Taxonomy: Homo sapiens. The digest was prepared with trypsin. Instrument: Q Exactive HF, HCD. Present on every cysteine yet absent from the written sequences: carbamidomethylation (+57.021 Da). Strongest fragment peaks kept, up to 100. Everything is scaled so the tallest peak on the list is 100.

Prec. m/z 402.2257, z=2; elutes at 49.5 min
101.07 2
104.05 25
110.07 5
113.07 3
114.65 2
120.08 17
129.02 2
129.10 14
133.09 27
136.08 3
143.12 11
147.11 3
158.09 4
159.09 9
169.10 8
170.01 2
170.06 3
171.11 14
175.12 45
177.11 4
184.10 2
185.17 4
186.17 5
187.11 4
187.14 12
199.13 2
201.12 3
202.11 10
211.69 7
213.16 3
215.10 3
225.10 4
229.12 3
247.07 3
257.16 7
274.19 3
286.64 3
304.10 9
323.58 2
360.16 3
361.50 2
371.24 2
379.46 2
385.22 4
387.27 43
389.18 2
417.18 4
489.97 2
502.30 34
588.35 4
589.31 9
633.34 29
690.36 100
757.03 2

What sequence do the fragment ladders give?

With a charge of 2+, the precursor at m/z 402.2257 amounts to 802.437 Da as a neutral molecule.

y ions, from the C-terminus, starting at water plus a proton (19.018):
y1 175.12: +156.10 = R
y2 274.19: +99.07 = V
y3 387.27: +113.08 = L/I
y4 502.30: +115.03 = D
y5 633.34: +131.04 = M
y6 690.36: +57.02 = G
Delta (MH+ - last y): 113.08 = L/I

b series, N-terminal residue first, counted from a proton (1.007):
b2 171.11: +170.10 = possibly A + V, or G + L/I (order not shown)
b4 417.18: +246.07 = possibly D + M (order not shown)
Spacing between the final b ion and MH+ minus water: 368.25 = a stretch that the mass alone does not identify

Peptide matched to the spectrum: LGMDLVR, computed mass 802.437 Da. Telling L from I takes more than these masses.

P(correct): 99%
Fragment ions: immonium M 104.05, a2 143.12, y1-NH3 158.09, b2 171.11, y1 175.12, internal LV-CO 185.17, internal DL-CO 201.12, internal LV 213.16, internal DL 229.12, internal MD 247.07, y2-NH3 257.16, y2 274.19, internal GMD 304.10, internal MDL 360.16, y3 387.27, a4 389.18, b4 417.18, y4 502.30, y5 633.34, y6 690.36